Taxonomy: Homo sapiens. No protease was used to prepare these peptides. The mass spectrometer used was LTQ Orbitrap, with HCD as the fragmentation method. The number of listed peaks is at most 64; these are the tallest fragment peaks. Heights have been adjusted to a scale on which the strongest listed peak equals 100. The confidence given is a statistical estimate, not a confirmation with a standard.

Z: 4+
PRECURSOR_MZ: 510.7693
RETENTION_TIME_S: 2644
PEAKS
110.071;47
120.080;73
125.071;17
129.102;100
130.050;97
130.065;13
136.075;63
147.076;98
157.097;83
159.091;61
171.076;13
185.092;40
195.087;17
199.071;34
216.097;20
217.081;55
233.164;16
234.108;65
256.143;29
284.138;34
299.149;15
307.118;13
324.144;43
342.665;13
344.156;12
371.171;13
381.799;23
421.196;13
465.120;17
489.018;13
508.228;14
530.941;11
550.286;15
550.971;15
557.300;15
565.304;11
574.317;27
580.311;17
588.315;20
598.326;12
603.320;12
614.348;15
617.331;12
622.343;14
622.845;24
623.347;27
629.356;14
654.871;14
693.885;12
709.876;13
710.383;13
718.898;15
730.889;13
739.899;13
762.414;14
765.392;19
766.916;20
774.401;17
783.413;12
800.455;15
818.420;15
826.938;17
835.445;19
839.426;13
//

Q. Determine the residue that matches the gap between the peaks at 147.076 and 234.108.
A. A difference of 87.032 is observed; it matches serine (S), residue mass 87.032.

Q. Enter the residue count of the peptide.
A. 17 residues in total.

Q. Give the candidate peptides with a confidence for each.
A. SPWHGFTIHRAKFIQSQ, 0.99

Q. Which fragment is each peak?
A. 147.076 -> y1; 234.108 -> y2; 614.348 -> y10++; 766.916 -> y13++; 835.445 -> y14++; 557.300 -> y14+++; 185.092 -> b2; 371.171 -> b3; 508.228 -> b4; 709.876 -> b12++; 783.413 -> b13++; 130.050 -> y1-NH3; 216.097 -> y2-H2O; 217.081 -> y2-NH3; 344.156 -> y3-H2O; 826.938 -> y14-NH3++; 774.401 -> b13-H2O++; 157.097 -> a2; 195.087 -> internal HG; 256.143 -> internal PW-CO; 284.138 -> internal PW; 324.144 -> internal WH; 421.196 -> internal PWH; 110.071 -> imm(H); 120.080 -> imm(F); 159.091 -> imm(W); 710.383 -> b12++ M+1

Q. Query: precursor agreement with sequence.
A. The computed m/z is 510.7695; the error is therefore -0.4 ppm.

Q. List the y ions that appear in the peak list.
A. y1, y2, y10, y13 and y14.

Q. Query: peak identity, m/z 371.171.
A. The peak at m/z 371.171 comes from b3, that is, the first 3 residues (SPW), charge 1+.

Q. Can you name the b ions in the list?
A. b2, b3, b4, b12 and b13.